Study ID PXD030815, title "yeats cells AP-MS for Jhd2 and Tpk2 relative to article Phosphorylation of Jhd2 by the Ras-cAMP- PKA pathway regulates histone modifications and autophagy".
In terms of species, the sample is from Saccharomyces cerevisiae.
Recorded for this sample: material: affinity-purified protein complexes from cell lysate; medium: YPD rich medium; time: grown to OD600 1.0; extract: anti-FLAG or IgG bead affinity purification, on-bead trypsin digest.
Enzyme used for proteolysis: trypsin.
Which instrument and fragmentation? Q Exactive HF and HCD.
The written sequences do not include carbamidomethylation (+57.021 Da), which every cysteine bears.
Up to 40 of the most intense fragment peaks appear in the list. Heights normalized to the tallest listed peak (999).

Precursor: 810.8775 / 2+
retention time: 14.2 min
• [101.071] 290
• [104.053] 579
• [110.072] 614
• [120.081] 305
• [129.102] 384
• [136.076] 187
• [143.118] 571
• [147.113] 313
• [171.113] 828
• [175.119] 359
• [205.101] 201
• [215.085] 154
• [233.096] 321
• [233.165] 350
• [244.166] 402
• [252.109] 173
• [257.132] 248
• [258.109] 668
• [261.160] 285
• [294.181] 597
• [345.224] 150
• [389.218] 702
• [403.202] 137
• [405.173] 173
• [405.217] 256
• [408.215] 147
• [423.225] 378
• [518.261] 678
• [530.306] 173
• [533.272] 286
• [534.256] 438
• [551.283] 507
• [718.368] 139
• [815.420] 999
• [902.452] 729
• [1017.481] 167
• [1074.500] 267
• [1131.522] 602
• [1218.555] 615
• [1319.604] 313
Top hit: AVMTSGGDSPGMNAAVR (high, 99%)
Elemental formula: C64H109N21O24S2
Calculated mass: 1619.7396 Da
Precursor error: +0.5 ppm
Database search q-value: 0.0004
From protein: ATP-dependent 6-phosphofructokinase subunit alpha (PFK1, P16861)
Specificity: one end was not made by the enzyme
Fragment ions:
m/z 104.053: imm. M
m/z 143.118: a2+
m/z 171.113: b2+
m/z 175.119: y1+
m/z 205.101: int(MT-CO)
m/z 215.085: int(MT-H2O)
m/z 233.096: int(MT)
m/z 345.224: y3+
m/z 403.202: b4+
m/z 408.215: y8++
m/z 530.306: y5+
m/z 718.368: y7+
m/z 815.420: y8+
m/z 902.452: y9+
m/z 1017.481: y10+
m/z 1074.500: y11+
m/z 1131.522: y12+
m/z 1218.555: y13+
m/z 1319.604: y14+